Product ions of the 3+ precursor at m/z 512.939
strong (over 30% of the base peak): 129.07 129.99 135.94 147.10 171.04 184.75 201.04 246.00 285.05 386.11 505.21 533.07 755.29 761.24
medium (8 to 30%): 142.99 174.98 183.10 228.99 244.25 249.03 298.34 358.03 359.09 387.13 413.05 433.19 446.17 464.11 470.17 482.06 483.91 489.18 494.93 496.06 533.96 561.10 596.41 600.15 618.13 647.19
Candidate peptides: {"RQTFIDNTDSIVK": "99%"}
PTMs: none
Bonds covered: 8 of 12
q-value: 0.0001
Protein match: Ras GTPase-activating-like protein IQGAP2 (IQGAP2, Q13576)
Observed mass: 1535.795 Da
Assigned peaks: a1+ or y1-H2O+ at 129.07 | b2++ at 142.99 | y1+ at 147.10 | y2-NH3+ at 228.99 | y2+ at 246.00 | b2+ at 285.05 | a3+ at 358.03 | y3+ at 359.09 | b3+ at 386.11 | b3+ isotope at 387.13 | y4+ or y8++ at 446.17 | b8++ at 489.18 | b4+ at 533.07 | b4+ isotope at 533.96 | y5+ at 561.10 | b6+ at 761.24

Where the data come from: The specimen is from Homo sapiens. Recorded for this sample: run type: fraction series; material: subcutaneous adipose tissue; fraction: gel slice 1. Enzyme: trypsin. Instrument of acquisition: Orbitrap Fusion Lumos. The fragment scans are low resolution (about ±0.5 m/z).